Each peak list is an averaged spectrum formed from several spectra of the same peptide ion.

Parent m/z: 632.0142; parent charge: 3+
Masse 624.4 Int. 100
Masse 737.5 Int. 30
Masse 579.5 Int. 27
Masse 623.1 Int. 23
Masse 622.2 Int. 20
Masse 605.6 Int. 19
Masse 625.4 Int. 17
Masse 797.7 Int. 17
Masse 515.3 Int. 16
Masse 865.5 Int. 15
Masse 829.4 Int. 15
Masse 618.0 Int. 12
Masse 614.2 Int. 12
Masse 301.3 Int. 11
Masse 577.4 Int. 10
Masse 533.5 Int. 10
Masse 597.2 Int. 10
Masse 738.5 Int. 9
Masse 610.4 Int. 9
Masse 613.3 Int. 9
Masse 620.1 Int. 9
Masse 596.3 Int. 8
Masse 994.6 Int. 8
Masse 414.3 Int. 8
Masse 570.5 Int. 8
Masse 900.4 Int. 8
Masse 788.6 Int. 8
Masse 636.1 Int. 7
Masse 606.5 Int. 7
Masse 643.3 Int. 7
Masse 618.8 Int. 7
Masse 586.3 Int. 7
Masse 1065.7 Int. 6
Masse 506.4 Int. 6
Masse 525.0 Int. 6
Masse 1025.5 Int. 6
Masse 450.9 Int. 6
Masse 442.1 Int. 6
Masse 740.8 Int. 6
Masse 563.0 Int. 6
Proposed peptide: GDKDVQSVAEQLPILGPK (high, 99%)
Chemical formula: C83H140N22O28
Explained intensity: 65%
Residues the ladder does not order: D2-Q6, S7-V8, E10-Q11, P13-I14, L15-K18
Ion assignments: 624.4: y_6+; 737.5: y_7+; 579.5: b_11++; 625.4: y_6+ isotope; 797.7: y_15++ or b_15++; 515.3: b_5+ or b_10++; 865.5: y_8+ or b_17-H2O++; 829.4: b_8+; 301.3: y_3+ or b_3+; 533.5: y_10++; 738.5: y_7+ isotope; 613.3: y_17+++; 994.6: y_9+; 414.3: y_4+; 570.5: b_11-H2O++; 900.4: b_9+; 636.1: b_12++; 643.3: b_6+; 1065.7: y_10+; 506.4: b_10-H2O++; 450.9: b_9++; 740.8: b_14++

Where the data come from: Sample origin: Schizosaccharomyces pombe. The fragments were produced by CID. The fragment scans are low resolution (about ±0.5 m/z).